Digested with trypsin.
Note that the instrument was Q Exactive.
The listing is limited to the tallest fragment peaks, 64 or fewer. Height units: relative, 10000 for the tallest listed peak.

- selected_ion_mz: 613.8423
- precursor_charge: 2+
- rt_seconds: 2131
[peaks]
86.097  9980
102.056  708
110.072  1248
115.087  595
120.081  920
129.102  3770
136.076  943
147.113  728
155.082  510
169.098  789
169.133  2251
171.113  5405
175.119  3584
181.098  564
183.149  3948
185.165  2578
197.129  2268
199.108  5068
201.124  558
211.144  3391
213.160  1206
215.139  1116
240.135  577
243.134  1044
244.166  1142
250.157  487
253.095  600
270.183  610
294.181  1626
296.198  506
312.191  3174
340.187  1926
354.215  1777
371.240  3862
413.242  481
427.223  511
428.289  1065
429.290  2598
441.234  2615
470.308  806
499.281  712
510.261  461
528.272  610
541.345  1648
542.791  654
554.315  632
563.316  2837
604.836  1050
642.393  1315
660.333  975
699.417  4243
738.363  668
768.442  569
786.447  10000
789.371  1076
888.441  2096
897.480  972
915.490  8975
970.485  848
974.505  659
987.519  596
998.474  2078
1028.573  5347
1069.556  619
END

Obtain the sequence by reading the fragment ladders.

The precursor m/z of 613.8423 at charge 2+ translates to a neutral mass of 1225.670 Da.

y series read C-terminus first; origin at water plus a proton (19.018):
y1 175.119: +156.101 = R
y3 371.240: +196.121 = a gap that fits P + V (order open)
y4 470.308: +99.068 = V
y5 541.345: +71.037 = A
y6 642.393: +101.048 = T
y7 699.417: +57.024 = G
y8 786.447: +87.030 = S
y9 915.490: +129.043 = E
y10 1028.573: +113.083 = L/I
From: last y ion; to: whole peptide (MH+); difference: 198.10 = a gap that fits P + T (order open)

b ions read from the N-terminal end; the starting point is a proton (1.007):
b2 199.108: +198.101 = a gap that fits P + T (order open)
b3 312.191: +113.083 = L/I
b4 441.234: +129.043 = E

So far the sequence reads (198.101 Da)LESGTAV(196.121 Da)R, with masses in place of the unread parts. Any L could be I.

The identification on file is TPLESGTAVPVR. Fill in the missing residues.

198.101 Da is TP, whose residues add up to 198.100.
196.121 Da is PV, whose residues add up to 196.121.
Total: 1225.667 Da calculated, 1225.670 Da from the precursor.

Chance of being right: 99%
Identified fragments: 175.119 (y1) | 371.240 (y3) | 470.308 (y4) | 541.345 (y5) | 642.393 (y6) | 699.417 (y7) | 786.447 (y8) | 915.490 (y9) | 1028.573 (y10) | 563.316 (y11^2) | 199.108 (b2) | 312.191 (b3) | 441.234 (b4) | 354.215 (y3-17) | 768.442 (y8-18) | 897.480 (y9-18) | 554.315 (y11-18^2) | 181.098 (b2-18) | 294.181 (b3-18) | 510.261 (b5-18) | 171.113 (a2) | 413.242 (a4) | 604.836 (precursor-18^2) | 169.133 (internal VP-28) | 183.149 (internal PL-28) | 197.129 (internal VP) | 211.144 (internal PL) | 215.139 (internal LE-28) | 243.134 (internal LE) | 296.198 (internal VPV) | 340.187 (internal PLE) | 86.097 (L/I immonium) | 102.056 (E immonium)